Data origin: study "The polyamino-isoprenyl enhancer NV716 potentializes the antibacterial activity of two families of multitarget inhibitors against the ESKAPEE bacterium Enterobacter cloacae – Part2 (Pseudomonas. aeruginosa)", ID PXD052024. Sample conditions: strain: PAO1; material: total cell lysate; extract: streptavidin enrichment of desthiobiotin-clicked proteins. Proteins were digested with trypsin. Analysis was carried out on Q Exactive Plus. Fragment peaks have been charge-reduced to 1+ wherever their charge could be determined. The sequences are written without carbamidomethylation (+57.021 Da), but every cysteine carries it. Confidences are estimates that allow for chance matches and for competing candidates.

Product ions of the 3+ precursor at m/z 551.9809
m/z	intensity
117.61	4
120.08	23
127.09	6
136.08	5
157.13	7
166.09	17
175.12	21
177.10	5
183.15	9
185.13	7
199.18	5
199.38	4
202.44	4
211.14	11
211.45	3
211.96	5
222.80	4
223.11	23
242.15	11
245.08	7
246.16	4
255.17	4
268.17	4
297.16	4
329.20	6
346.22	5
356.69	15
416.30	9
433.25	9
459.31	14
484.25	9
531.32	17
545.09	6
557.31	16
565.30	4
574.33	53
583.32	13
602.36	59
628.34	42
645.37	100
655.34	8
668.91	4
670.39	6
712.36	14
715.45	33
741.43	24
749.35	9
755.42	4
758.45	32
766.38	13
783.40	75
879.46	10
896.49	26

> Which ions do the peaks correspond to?
175.12 -> y1 +R | 346.22 -> y2 +K[+43.0058] | 459.31 -> y3 +L | 574.33 -> y4 +D | 645.37 -> y5 +A | 758.45 -> y6 +L | 242.15 -> b2 +LQ | 484.25 -> b4 +QN | 583.32 -> b5 +V | 712.36 -> b6 +E | 783.40 -> b7 +A | 896.49 -> b8 +L | 329.20 -> y2-NH3 | 557.31 -> y4-NH3 | 628.34 -> y5-NH3 | 741.43 -> y6-NH3 | 565.30 -> b5-H2O | 766.38 -> b7-NH3 | 879.46 -> b8-NH3 | 157.13 -> internal AL-CO | 185.13 -> internal AL

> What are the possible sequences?
LQQNVEALLADLK[+43.0058]R [90%]

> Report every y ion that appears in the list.
y1, y2, y3, y4, y5 and y6.

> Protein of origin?
Large ribosomal subunit protein uL1 (rplA, Q9HWC6), residues 185 to 198.

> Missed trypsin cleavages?
There are none.

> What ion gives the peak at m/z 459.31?
Ion y3 is the peak at m/z 459.31: the last 3 residues (LKR), charge 1+.